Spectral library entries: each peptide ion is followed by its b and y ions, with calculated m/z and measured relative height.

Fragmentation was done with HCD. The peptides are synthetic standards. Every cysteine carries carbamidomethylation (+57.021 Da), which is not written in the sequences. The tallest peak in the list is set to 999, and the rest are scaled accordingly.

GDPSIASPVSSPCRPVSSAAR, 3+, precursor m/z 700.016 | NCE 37
#1 173.056 / 28 b_2
#2 175.119 / 209 y_1
#3 270.108 / 26 b_3
#4 317.193 / 13 y_3
#5 357.140 / 38 b_4
#6 470.225 / 67 b_5
#7 491.257 / 18 y_5
#8 541.262 / 57 b_6
#9 550.785 / 97 y_10++
#10 594.301 / 55 y_11++
#11 628.294 / 27 b_7
#12 637.817 / 88 y_12++
#13 687.378 / 157 y_7
#14 735.878 / 768 y_14++
#15 779.394 / 646 y_15++
#16 814.912 / 999 y_16++
#17 871.454 / 269 y_17++
#18 914.970 / 249 y_18++
#19 963.497 / 55 y_19++
#20 1100.563 / 12 y_10

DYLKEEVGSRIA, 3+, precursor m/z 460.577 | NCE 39
#1 203.139 / 27 y_2
#2 223.640 / 10 y_4++
#3 279.098 / 148 b_2
#4 359.240 / 46 y_3
#5 392.182 / 40 b_3
#6 446.272 / 147 y_4
#7 494.775 / 90 y_9++
#8 503.294 / 999 y_5
#9 520.277 / 13 b_4
#10 602.362 / 210 y_6
#11 649.319 / 63 b_5
#12 731.405 / 156 y_7
#13 778.362 / 73 b_6
#14 860.447 / 317 y_8
#15 988.542 / 19 y_9

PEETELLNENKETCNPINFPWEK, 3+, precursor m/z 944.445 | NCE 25
#1 147.113 / 205 y_1
#2 227.103 / 674 b_2
#3 276.155 / 104 y_2
#4 356.145 / 570 b_3
#5 457.193 / 244 b_4
#6 515.771 / 317 y_8++
#7 559.287 / 975 y_4
#8 586.235 / 456 b_5
#9 652.808 / 109 y_10++
#10 699.320 / 575 b_6
#11 706.356 / 406 y_5
#12 713.838 / 165 b_12++
#13 764.362 / 85 b_13++
#14 812.404 / 437 b_7
#15 820.399 / 412 y_6
#16 831.901 / 166 y_13++
#17 844.378 / 75 b_14++
#18 888.922 / 240 y_14++
#19 901.399 / 490 b_15++
#20 926.447 / 250 b_8
#21 953.444 / 162 y_15++
#22 1006.467 / 160 b_17++
#23 1010.465 / 889 y_16++
#24 1030.536 / 999 y_8
#25 1055.489 / 174 b_9
#26 1063.489 / 186 b_18++
#27 1067.007 / 617 y_17++
#28 1123.549 / 489 y_18++
#29 1137.023 / 218 b_19++
#30 1144.579 / 281 y_9
#31 1188.070 / 182 y_19++
#32 1238.594 / 471 y_20++
#33 1303.116 / 484 y_21++
#34 1304.609 / 254 y_10
#35 1367.637 / 218 y_22++
#36 1405.657 / 225 y_11

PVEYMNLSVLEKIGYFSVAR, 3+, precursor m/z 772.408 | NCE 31
#1 175.119 / 481 y_1
#2 197.128 / 824 b_2
#3 326.171 / 402 b_3
#4 432.257 / 164 y_4
#5 579.325 / 333 y_5
#6 734.912 / 156 y_13++
#7 742.388 / 190 y_6
#8 799.410 / 999 y_7
#9 848.475 / 182 y_15++
#10 912.494 / 524 y_8
#11 913.995 / 853 y_16++
#12 995.527 / 984 y_17++
#13 1040.589 / 232 y_9
#14 1060.048 / 940 y_18++
#15 1109.583 / 294 y_19++
#16 1169.631 / 507 y_10
#17 1282.715 / 236 y_11

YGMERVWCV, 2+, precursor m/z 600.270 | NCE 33
#1 118.086 / 152 y_1
#2 221.092 / 269 b_2
#3 278.117 / 604 y_2
#4 461.716 / 40 b_7++
#5 464.196 / 56 y_3
#6 541.731 / 112 b_8++
#7 637.276 / 447 b_5
#8 719.366 / 186 y_5
#9 736.345 / 333 b_6
#10 848.408 / 364 y_6
#11 922.424 / 538 b_7
#12 979.449 / 430 y_7
#13 1036.470 / 999 y_8
#14 1082.455 / 56 b_8

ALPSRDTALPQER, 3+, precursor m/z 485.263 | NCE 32
#1 175.119 / 48 y_1
#2 185.128 / 68 b_2
#3 265.140 / 118 y_4++
#4 304.162 / 9 y_2
#5 321.682 / 5 y_5++
#6 357.201 / 55 y_6++
#7 371.198 / 14 b_7++
#8 432.220 / 32 y_3
#9 529.273 / 291 y_4
#10 543.289 / 4 y_9++
#11 586.805 / 29 y_10++
#12 635.331 / 999 y_11++
#13 642.357 / 22 y_5
#14 691.873 / 3 y_12++
#15 713.394 / 29 y_6
#16 741.389 / 81 b_7
#17 812.426 / 38 b_8
#18 814.442 / 17 y_7
#19 925.510 / 8 b_9
#20 929.469 / 12 y_8

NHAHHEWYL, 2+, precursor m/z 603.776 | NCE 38
#1 132.102 / 134 y_1
#2 252.109 / 999 b_2
#3 295.165 / 324 y_2
#4 299.136 / 391 b_5++
#5 323.146 / 595 b_3
#6 363.657 / 616 b_6++
#7 442.706 / 276 y_6++
#8 456.697 / 130 b_7++
#9 460.205 / 703 b_4
#10 597.264 / 406 b_5
#11 726.307 / 734 b_6
#12 747.346 / 58 y_5
#13 884.405 / 121 y_6
#14 912.386 / 107 b_7

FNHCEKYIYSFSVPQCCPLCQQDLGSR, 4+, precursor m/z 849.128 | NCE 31
#1 175.119 / 120 y_1
#2 262.151 / 93 y_2
#3 319.172 / 297 y_3
#4 399.178 / 77 b_3
#5 419.190 / 37 b_9+++
#6 432.257 / 393 y_4
#7 482.219 / 129 y_8++
#8 490.208 / 29 b_7++
#9 546.750 / 52 b_8++
#10 547.283 / 255 y_5
#11 559.208 / 40 b_4
#12 587.288 / 478 y_10++
#13 628.282 / 105 b_9++
#14 667.303 / 89 y_11++
#15 671.798 / 56 b_10++
#16 675.342 / 295 y_6
#17 688.251 / 57 b_5
#18 745.332 / 134 b_11++
#19 747.318 / 58 y_12++
#20 788.848 / 163 b_12++
#21 803.401 / 413 y_7
#22 838.382 / 232 b_13++
#23 859.874 / 224 y_14++
#24 963.431 / 713 y_8
#25 979.409 / 84 b_7
#26 1076.515 / 141 y_9
#27 1092.493 / 151 b_8
#28 1173.568 / 999 y_10
#29 1255.556 / 62 b_9
#30 1333.599 / 107 y_11
#31 1493.629 / 58 y_12
#32 1576.689 / 52 b_12
#33 1675.757 / 103 b_13

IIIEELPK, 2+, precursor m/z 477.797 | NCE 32
#1 147.113 / 51 y_1
#2 227.175 / 321 b_2
#3 244.166 / 858 y_2
#4 340.259 / 8 b_3
#5 357.250 / 117 y_3
#6 364.713 / 27 y_6++
#7 469.302 / 10 b_4
#8 486.292 / 124 y_4
#9 598.345 / 32 b_5
#10 615.335 / 248 y_5
#11 711.429 / 5 b_6
#12 728.419 / 999 y_6
#13 841.503 / 200 y_7

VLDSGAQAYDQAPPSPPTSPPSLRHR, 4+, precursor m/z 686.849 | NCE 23
#1 175.119 / 15 y_1
#2 213.160 / 28 b_2
#3 328.187 / 14 b_3
#4 415.219 / 5 b_4
#5 415.567 / 39 y_11+++
#6 472.240 / 6 b_5
#7 476.928 / 16 y_13+++
#8 509.279 / 999 y_14+++
#9 532.958 / 16 y_15+++
#10 543.277 / 20 b_6
#11 574.320 / 15 y_10++
#12 613.987 / 5 y_17+++
#13 622.847 / 67 y_11++
#14 666.363 / 29 y_12++
#15 668.341 / 12 y_18+++
#16 671.336 / 39 b_7
#17 692.020 / 6 y_19+++
#18 714.889 / 224 y_13++
#19 742.373 / 44 b_8
#20 763.415 / 439 y_14++
#21 798.934 / 34 y_15++
#22 806.403 / 13 y_23+++
#23 844.746 / 12 y_24+++
#24 862.963 / 8 y_16++
#25 905.436 / 19 b_9
#26 920.477 / 6 y_17++
#27 1020.463 / 10 b_10
#28 1148.522 / 23 b_11
#29 1219.559 / 70 b_12

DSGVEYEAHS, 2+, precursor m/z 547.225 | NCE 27
#1 106.050 / 10 y_1
#2 203.066 / 168 b_2
#3 243.109 / 125 y_2
#4 260.088 / 214 b_3
#5 314.146 / 112 y_3
#6 359.156 / 241 b_4
#7 368.151 / 19 y_6++
#8 417.685 / 41 y_7++
#9 443.188 / 128 y_4
#10 446.196 / 20 y_8++
#11 488.199 / 78 b_5
#12 489.712 / 31 y_9++
#13 494.704 / 27 b_9++
#14 606.252 / 420 y_5
#15 651.262 / 10 b_6
#16 735.294 / 999 y_6
#17 834.363 / 108 y_7
#18 891.384 / 332 y_8
#19 978.416 / 6 y_9
#20 988.401 / 19 b_9